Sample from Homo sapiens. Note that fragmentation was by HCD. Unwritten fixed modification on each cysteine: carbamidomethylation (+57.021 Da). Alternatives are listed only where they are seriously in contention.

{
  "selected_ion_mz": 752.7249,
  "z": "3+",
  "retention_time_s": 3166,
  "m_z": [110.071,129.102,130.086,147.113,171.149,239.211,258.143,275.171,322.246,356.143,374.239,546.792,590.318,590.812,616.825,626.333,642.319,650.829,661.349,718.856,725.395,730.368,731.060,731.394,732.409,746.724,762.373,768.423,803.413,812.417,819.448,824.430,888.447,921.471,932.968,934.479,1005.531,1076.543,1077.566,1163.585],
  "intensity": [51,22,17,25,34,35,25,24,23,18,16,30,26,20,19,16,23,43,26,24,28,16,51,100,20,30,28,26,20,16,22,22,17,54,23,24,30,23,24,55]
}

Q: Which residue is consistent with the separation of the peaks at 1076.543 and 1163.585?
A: Subtraction gives 87.042, which matches the residue mass of serine (S) (87.032).

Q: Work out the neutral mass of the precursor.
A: That works out to 2255.153 Da: (m/z − 1.00728) × 3.

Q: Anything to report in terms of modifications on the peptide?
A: Yes (acetylation on the N-terminus).

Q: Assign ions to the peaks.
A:
ion	m/z
immonium H	110.071
y1-18	129.102
y1-17	130.086
y1	147.113
y2-17	258.143
y2	275.171
y3	374.239
b11^2	590.812
b12^2	626.333
y13-17^2	642.319
y13^2	650.829
b7	730.368
prec-18^3	746.724
b16-18^2	803.413
b16^2	812.417
y8	819.448
y19^2	921.471
b19-18^2	932.968
y9	934.479
y10	1005.531
y11	1076.543
y12	1163.585

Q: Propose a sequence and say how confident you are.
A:
  (+42.01)-KIMGGNSILHSAADSVTSAVQK	98%

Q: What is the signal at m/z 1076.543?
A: m/z 1076.543 represents y11, namely the last 11 residues (AADSVTSAVQK), charge 1+.

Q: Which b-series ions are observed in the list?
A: b7, b11, b12 and b16.

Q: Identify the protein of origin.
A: Syntaxin-binding protein 6 (STXBP6, Q8NFX7), residues 147 to 168.

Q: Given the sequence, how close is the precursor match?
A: The theoretical value, m/z 752.7266, yields a relative error of -2.3 ppm.